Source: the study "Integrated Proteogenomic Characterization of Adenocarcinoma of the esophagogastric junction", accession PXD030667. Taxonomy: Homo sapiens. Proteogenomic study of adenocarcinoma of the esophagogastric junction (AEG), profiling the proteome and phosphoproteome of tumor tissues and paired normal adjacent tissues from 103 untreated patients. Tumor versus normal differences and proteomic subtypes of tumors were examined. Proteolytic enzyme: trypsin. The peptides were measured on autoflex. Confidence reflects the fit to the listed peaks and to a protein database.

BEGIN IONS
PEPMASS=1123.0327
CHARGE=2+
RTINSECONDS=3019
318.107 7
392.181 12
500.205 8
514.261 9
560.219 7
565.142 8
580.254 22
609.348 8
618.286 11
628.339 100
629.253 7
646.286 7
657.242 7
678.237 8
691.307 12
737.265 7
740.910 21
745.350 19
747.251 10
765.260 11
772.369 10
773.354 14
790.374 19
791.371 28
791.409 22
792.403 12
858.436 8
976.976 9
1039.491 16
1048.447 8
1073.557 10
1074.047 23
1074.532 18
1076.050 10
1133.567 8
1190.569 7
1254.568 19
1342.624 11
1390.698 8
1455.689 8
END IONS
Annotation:
565.14	b4
580.25	b5-H3PO4
678.24	b5
737.27	a6
740.91	y15^2
747.25	b6-H2O
765.26	b6
773.35	b14^2
1073.56	b10-H3PO4
1074.05	prec-H3PO4^2
First choice: HS(ph)MEISPPVLISSSNPTAAAR
ID confidence: probable
Could also be: nothing close
Modifications: phosphorylation on S2
Elemental formula: C92H154N27O34PS
Theoretical neutral mass: 2244.0610 Da
Share of listed intensity explained: 24%
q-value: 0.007
Observed mass: 2244.051 Da
Probable co-eluting peptide: DLYANNVLSGGTTM(ox)YPGIADR (2+, m/z 1122.53): b3 392.18, y6 628.34, b6 691.31, b7 790.37, y7 791.41, y9 1039.49